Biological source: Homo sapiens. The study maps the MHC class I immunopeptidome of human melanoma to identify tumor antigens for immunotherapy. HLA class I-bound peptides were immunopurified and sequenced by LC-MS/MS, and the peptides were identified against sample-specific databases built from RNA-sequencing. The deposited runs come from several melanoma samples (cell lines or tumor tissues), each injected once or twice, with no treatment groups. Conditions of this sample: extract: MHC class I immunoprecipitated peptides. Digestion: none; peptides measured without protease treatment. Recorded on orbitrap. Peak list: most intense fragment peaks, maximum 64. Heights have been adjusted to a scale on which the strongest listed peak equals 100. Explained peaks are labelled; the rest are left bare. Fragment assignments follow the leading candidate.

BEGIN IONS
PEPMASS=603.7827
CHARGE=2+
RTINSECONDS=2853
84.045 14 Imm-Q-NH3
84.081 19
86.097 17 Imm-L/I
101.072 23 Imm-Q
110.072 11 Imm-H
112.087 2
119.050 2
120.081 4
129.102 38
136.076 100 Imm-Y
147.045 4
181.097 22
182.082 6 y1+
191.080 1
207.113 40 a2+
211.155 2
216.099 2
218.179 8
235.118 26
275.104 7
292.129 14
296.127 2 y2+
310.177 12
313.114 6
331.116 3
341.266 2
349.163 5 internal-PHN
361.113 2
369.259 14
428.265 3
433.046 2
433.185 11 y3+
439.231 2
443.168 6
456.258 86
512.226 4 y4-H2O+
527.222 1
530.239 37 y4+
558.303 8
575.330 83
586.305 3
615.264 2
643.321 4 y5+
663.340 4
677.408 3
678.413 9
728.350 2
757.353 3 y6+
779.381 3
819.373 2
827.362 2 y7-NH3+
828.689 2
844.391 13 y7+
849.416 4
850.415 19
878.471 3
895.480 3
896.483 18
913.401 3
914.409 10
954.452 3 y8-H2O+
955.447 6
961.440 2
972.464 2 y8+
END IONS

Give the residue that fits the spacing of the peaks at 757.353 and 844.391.
For a gap of 87.038, the match is serine (S), with residue mass 87.032.

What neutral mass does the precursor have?
1205.551 Da, found by subtracting 1.00728 from the m/z and multiplying the difference by 2.

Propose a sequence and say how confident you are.
AYQSNLPHNY 99%